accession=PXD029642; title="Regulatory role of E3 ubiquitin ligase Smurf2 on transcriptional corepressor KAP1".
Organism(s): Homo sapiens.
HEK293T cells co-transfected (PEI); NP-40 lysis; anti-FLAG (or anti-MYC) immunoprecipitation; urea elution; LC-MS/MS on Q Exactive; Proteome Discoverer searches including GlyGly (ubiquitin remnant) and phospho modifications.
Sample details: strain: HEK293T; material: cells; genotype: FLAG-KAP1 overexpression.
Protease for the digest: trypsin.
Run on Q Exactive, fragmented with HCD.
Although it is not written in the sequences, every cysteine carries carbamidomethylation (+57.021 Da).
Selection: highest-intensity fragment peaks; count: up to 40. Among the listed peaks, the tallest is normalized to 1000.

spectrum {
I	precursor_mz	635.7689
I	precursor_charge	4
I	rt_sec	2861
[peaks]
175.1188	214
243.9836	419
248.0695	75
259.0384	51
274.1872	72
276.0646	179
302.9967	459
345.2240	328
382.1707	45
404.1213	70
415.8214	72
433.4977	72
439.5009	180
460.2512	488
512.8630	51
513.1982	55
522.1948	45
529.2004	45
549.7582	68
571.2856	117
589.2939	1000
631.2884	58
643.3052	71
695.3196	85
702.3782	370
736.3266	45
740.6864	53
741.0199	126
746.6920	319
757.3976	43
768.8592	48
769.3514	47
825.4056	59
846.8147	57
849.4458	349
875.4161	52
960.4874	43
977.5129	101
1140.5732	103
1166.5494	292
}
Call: DCQLNAHKDHQYQFLEDAVR with an iron(III) ion in place of three protons (+52.911 Da) (unlocalised)
Conf.: 90%
Alternative assignments: none found
Protein: Transcription intermediary factor 1-beta (TRIM28, Q13263); Observed mass: 2539.046 Da
What each peak is: 175.1188 -> y1, 248.0695 -> a2, 274.1872 -> y2, 276.0646 -> b2, 345.2240 -> y3, 404.1213 -> b3, 460.2512 -> y4, 571.2856 -> y5-H2O, 589.2939 -> y5, 702.3782 -> y6, 849.4458 -> y7, 977.5129 -> y8, 1140.5732 -> y9